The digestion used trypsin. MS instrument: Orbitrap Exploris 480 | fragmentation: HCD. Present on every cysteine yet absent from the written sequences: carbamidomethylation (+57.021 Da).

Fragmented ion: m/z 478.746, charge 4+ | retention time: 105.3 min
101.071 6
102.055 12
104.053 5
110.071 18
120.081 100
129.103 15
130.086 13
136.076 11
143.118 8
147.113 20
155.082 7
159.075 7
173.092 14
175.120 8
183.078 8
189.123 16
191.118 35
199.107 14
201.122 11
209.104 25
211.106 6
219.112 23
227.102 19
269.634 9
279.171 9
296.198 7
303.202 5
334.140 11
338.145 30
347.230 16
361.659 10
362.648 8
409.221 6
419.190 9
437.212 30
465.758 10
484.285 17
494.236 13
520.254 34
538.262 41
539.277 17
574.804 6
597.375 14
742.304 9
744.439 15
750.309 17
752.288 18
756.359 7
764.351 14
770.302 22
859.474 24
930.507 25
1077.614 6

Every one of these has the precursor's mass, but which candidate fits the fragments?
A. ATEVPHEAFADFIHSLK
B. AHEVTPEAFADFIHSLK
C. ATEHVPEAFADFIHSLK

B - AHEVTPEAFADFIHSLK. Match counts for b and y ions: 11 for A, 16 for B and 13 for C.

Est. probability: 0.99
Peaks accounted for: 147.11 y1 | 347.23 y3 | 484.29 y4 | 597.38 y5 | 744.44 y6 | 859.47 y7 | 930.51 y8 | 465.76 y8^2+ | 574.80 y10^2+ | 209.10 b2 | 338.15 b3 | 437.21 b4 | 219.11 b4^2+ | 538.26 b5 | 269.63 b5^2+ | 764.35 b7 | 129.10 y1-H2O | 130.09 y1-NH3 | 520.25 b5-H2O | 409.22 a4 | 199.11 TP internal | 201.12 VT internal | 227.10 PE internal | 334.14 FAD internal | 419.19 EAFA internal | 102.06 E immonium | 110.07 H immonium | 120.08 F immonium